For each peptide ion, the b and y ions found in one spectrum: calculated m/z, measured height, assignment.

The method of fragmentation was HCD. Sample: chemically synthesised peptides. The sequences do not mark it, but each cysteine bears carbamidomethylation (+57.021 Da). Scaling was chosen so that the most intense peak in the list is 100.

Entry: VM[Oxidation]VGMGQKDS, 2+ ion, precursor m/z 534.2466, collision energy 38
106.050	27	y(1)
221.077	6	y(2)
247.111	100	b(2)
346.180	7	b(3)
349.172	44	y(3)
403.201	8	b(4)
411.195	1	y(8) 2+
477.230	5	y(4)
534.241	22	b(5)
534.252	22	y(5)
665.292	8	y(6)
722.314	30	y(7)
821.382	24	y(8)
968.418	4	y(9)

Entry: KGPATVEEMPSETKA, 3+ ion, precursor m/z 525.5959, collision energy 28
218.150	4	y(2)
316.666	85	y(6) 2+
319.198	6	y(3)
342.190	4	b(7) 2+
354.214	2	b(4)
382.186	8	y(7) 2+
406.711	7	b(8) 2+
448.240	3	y(4)
455.261	6	b(5)
472.231	2	b(9) 2+
535.272	14	y(5)
554.330	14	b(6)
632.325	100	y(6)
683.372	16	b(7)
763.365	7	y(7)
812.415	83	b(8)
892.408	4	y(8)
943.455	27	b(9)
1021.451	1	y(9)

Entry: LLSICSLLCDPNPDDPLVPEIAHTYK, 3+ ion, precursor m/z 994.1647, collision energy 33
147.113	4	y(1)
227.175	20	b(2)
310.176	2	y(2)
314.207	20	b(3)
411.224	10	y(3)
427.292	3	b(4)
479.753	15	y(8) 2+
529.287	2	y(9) 2+
548.283	24	y(4)
587.322	7	b(5)
619.320	12	y(5)
674.354	8	b(6)
732.404	9	y(6)
787.438	6	b(7)
797.909	4	y(14) 2+
861.446	5	y(7)
900.522	3	b(8)
903.457	5	y(16) 2+
958.499	100	y(8)
1057.568	9	y(9)
1060.553	2	b(9)
1170.652	3	y(10)
1175.580	4	b(10)
1267.704	25	y(11)
1382.731	5	y(12)
1497.758	2	y(13)
1594.811	6	y(14)
1805.907	2	y(16)

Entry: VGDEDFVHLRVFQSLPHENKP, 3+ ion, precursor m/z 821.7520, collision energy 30
116.071	60	y(1)
157.097	40	b(2)
244.166	23	y(2)
272.124	64	b(3)
358.208	21	y(3)
361.185	16	y(6) 2+
401.167	24	b(4)
487.251	19	y(4)
516.194	54	b(5)
584.791	25	b(10) 2+
624.310	23	y(5)
663.262	33	b(6)
707.859	27	b(12) 2+
721.363	69	y(6)
726.391	18	y(12) 2+
762.330	20	b(7)
771.889	31	b(13) 2+
815.405	56	b(14) 2+
851.463	100	y(14) 2+
899.389	22	b(8)
900.997	44	y(15) 2+
921.479	29	y(8)
974.531	52	y(16) 2+
1032.045	32	y(17) 2+
1053.524	39	b(18) 2+
1096.566	38	y(18) 2+
1174.593	30	b(20) 2+
1182.590	75	y(20) 2+

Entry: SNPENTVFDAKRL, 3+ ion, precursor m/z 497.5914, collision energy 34
132.102	100	y(1)
202.082	48	b(2)
244.171	27	y(4) 2+
375.219	32	y(6) 2+
416.298	11	y(3)
475.277	10	y(8) 2+
487.335	50	y(4)
532.298	19	y(9) 2+
596.820	11	y(10) 2+
602.362	52	y(5)
645.346	43	y(11) 2+
749.430	80	y(6)
848.499	23	y(7)
949.547	15	y(8)
1063.589	18	y(9)
1192.632	12	y(10)

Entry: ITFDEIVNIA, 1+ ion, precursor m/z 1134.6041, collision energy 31
203.139	3	y(2)
215.139	23	b(2)
317.182	4	y(3)
362.207	2	b(3)
416.250	2	y(4)
477.234	38	b(4)
606.277	100	b(5)
719.361	32	b(6)
773.404	3	y(7)
818.429	9	b(7)
932.472	14	b(8)
1045.556	9	b(9)

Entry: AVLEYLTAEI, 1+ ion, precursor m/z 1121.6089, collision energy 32
171.113	40	b(2)
261.145	4	y(2)
284.197	64	b(3)
332.182	3	y(3)
413.239	100	b(4)
433.229	4	y(4)
576.303	49	b(5)
689.387	12	b(6)
790.435	9	b(7)

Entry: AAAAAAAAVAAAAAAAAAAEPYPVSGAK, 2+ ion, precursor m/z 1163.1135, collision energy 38
143.081	7	b(2)
147.113	10	y(1)
214.119	22	b(3)
275.171	8	y(3)
285.156	47	b(4)
356.193	61	b(5)
362.203	32	y(4)
427.230	82	b(6)
498.267	84	b(7)
558.325	100	y(6)
569.304	60	b(8)
668.373	50	b(9)
721.388	12	y(7)
739.410	34	b(10)
810.447	23	b(11)
818.441	65	y(8)
881.484	13	b(12)
947.483	8	y(9)
952.521	5	b(13)
1018.520	8	y(10)
1089.557	10	y(11)
1160.595	8	y(12)
1231.632	8	y(13)

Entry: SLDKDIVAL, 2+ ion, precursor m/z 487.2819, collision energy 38
132.102	100	y(1)
201.123	25	b(2)
203.139	56	y(2)
316.150	12	b(3)
444.245	22	b(4)
559.272	81	b(5)
672.356	49	b(6)
771.425	9	b(7)
842.462	2	b(8)

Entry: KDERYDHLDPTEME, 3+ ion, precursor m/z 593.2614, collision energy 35
148.060	100	y(1)
244.129	11	b(2)
279.101	14	y(2)
373.172	1	b(3)
472.715	4	b(7) 2+
529.257	8	b(8) 2+
586.770	42	b(9) 2+
635.297	3	b(10) 2+
685.820	7	b(11) 2+
750.342	12	b(12) 2+
807.363	5	b(6)
944.422	4	b(7)
1172.533	11	b(9)

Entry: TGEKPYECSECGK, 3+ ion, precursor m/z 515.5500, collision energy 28
147.113	5	y(1)
159.076	29	b(2)
204.134	7	y(2)
288.119	6	b(3)
290.623	7	y(5) 2+
338.669	5	b(6) 2+
364.165	18	y(3)
370.639	18	y(6) 2+
403.190	20	b(7) 2+
435.160	3	y(7) 2+
483.205	10	b(8) 2+
493.208	15	y(4)
513.267	3	b(5)
565.218	10	y(9) 2+
580.240	59	y(5)
629.266	21	y(10) 2+
676.330	15	b(6)
693.787	43	y(11) 2+
722.298	100	y(12) 2+
740.270	48	y(6)
805.373	25	b(7)
869.313	6	y(7)
965.403	5	b(8)
1129.429	21	y(9)

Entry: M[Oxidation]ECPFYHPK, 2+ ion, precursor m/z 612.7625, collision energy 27
147.113	3	y(1)
244.166	42	y(2)
277.085	31	b(2)
381.224	13	y(3)
394.708	5	y(6) 2+
437.116	44	b(3)
474.723	16	y(7) 2+
539.245	1	y(8) 2+
544.288	4	y(4)
681.237	2	b(5)
691.356	5	y(5)
788.409	100	y(6)
844.300	5	b(6)
948.440	42	y(7)
981.359	17	b(7)
1077.482	8	y(8)

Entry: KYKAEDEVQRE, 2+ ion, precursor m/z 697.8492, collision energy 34
148.060	8	y(1)
292.166	42	b(2)
420.261	11	b(3)
531.289	13	y(4)
552.270	82	y(9) 2+
624.323	14	b(10) 2+
633.802	40	y(10) 2+
660.331	29	y(5)
735.367	9	b(6)
775.358	32	y(6)
904.401	35	y(7)
975.438	100	y(8)
1103.533	48	y(9)
1266.596	19	y(10)

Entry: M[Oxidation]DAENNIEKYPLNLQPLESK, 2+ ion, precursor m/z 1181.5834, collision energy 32
147.113	2	y(1)
234.145	13	y(2)
263.070	7	b(2)
334.107	8	b(3)
363.187	10	y(3)
463.149	6	b(4)
476.271	5	y(4)
573.324	100	y(5)
577.192	3	b(5)
691.235	7	b(6)
701.383	7	y(6)
804.319	7	b(7)
814.467	6	y(7)
831.396	3	b(14) 2+
928.510	5	y(8)
933.362	4	b(8)
950.512	3	y(16) 2+
1050.552	7	y(18) 2+
1061.457	4	b(9)
1138.647	38	y(10)
1224.520	16	b(10)
1301.710	16	y(11)
1429.805	8	y(12)
1558.848	9	y(13)
1671.932	3	y(14)
1789.843	4	b(15)